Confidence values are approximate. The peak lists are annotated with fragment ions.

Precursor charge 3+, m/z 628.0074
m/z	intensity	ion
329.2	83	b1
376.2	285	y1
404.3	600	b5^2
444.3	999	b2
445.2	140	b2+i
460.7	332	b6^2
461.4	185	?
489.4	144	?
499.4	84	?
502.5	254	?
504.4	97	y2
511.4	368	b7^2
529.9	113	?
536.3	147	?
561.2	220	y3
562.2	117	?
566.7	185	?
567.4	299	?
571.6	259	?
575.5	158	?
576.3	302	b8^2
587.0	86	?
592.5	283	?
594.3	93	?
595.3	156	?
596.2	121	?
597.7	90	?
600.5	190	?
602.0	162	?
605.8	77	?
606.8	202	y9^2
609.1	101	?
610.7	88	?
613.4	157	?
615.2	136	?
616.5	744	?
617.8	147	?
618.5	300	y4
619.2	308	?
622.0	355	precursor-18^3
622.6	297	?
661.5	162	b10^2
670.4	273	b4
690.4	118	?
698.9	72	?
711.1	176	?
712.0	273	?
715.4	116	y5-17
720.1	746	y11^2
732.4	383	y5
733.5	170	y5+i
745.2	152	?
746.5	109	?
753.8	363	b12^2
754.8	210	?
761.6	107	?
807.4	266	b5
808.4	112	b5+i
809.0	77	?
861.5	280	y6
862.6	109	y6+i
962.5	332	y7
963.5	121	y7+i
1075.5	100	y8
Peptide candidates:
- (+229.16)-VDPEHLTENGGQK(+229.16) (prob. 0.99)
PTMs: a TMT 6/10/11-plex tag on the N-terminus and a TMT 6/10/11-plex tag on K13
Elemental formula: C75[13C]8H134N20[15N]2O27
Calculated mass: 1880.9998 Da
Mass error: +0.3 ppm
Share of listed intensity explained: 55%
Backbone bonds with an ion: 11 of 12
Stretches of unproven order: P3-E4

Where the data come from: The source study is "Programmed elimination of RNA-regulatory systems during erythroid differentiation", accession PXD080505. The study's record names Homo sapiens and Mus musculus. Experimental condition: material: sorted blood reticulocytes; method: TMT multiplexed, SPS-MS3 with FAIMS; fraction: BPRP fraction 09. Digested with trypsin. Fragmentation mode: CID. Fragment m/z values are accurate only to about 0.5.